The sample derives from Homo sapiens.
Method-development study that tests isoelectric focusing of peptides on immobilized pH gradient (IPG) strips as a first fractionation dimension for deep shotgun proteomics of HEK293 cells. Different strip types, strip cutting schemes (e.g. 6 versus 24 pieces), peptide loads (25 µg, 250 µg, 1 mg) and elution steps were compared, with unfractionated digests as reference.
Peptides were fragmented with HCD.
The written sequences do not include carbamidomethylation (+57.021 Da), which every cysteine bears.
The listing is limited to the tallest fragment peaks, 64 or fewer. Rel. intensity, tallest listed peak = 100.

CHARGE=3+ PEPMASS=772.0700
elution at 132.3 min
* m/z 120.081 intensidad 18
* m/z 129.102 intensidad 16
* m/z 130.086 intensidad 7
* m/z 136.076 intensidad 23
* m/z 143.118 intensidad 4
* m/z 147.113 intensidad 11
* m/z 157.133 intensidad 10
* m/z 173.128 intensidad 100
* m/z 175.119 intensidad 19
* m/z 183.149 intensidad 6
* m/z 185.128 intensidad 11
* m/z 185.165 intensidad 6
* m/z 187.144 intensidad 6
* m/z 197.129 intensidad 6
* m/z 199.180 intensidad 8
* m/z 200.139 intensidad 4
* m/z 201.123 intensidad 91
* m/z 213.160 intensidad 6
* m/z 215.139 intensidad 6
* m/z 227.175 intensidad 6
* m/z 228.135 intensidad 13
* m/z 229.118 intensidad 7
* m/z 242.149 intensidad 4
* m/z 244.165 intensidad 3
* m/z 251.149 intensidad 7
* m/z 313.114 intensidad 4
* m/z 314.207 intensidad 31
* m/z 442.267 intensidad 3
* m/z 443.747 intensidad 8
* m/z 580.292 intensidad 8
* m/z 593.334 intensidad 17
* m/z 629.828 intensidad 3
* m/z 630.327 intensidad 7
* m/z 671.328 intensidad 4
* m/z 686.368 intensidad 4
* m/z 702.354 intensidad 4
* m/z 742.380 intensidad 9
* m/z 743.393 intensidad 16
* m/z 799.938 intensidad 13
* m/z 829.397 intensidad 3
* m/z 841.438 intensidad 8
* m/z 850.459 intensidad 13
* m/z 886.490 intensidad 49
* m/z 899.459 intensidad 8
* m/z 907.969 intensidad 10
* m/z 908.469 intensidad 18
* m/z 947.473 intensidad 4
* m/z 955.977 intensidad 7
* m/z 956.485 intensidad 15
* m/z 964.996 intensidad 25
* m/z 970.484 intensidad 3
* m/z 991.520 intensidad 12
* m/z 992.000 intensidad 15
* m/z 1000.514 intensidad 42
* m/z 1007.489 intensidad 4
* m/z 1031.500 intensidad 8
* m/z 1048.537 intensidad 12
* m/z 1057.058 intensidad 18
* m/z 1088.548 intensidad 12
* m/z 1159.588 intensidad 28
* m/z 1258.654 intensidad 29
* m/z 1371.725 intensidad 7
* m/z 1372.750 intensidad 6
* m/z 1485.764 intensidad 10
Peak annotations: 147.113 y1; 593.334 y5; 886.490 y7; 443.747 y7^2; 1088.548 y9; 1159.588 y10; 580.292 y10^2; 1258.654 y11; 629.828 y11^2; 1371.725 y12; 686.368 y12^2; 1485.764 y13; 743.393 y13^2; 799.938 y14^2; 850.459 y15^2; 907.969 y16^2; 964.996 y17^2; 1000.514 y18^2; 1057.058 y19^2; 201.123 b2; 314.207 b3; 129.102 y1-H2O; 130.086 y1-NH3; 899.459 y16-NH3^2; 955.977 y17-H2O^2; 956.485 y17-NH3^2; 991.520 y18-H2O^2; 992.000 y18-NH3^2; 1048.537 y19-NH3^2; 173.128 a2; 157.133 int LA-CO; 185.128 int LA; 185.165 int IV-CO; 187.144 int TL-CO; 197.129 int TL-H2O; 199.180 int LL-CO; 200.139 int LN-CO; 213.160 int IV; 215.139 int TL; 227.175 int LL; 228.135 int LN; 442.267 int TLNI; 120.081 imm. F; 630.327 y11^2+i; 908.469 y16^2+i
Sequences that fit:
1) SLLANDTLNIVASDHRPFTTK with an M+1 precursor [90%]
Chemical formula: C101H165N29O33
Calculated monoisotopic mass: 2312.2125 Da
Explained intensity: 86%
Cleavages seen: 14 of 20
Taxon: Homo sapiens
Residues the ladder does not order: S1-L2, S13-D14, H15-R16, P17-T20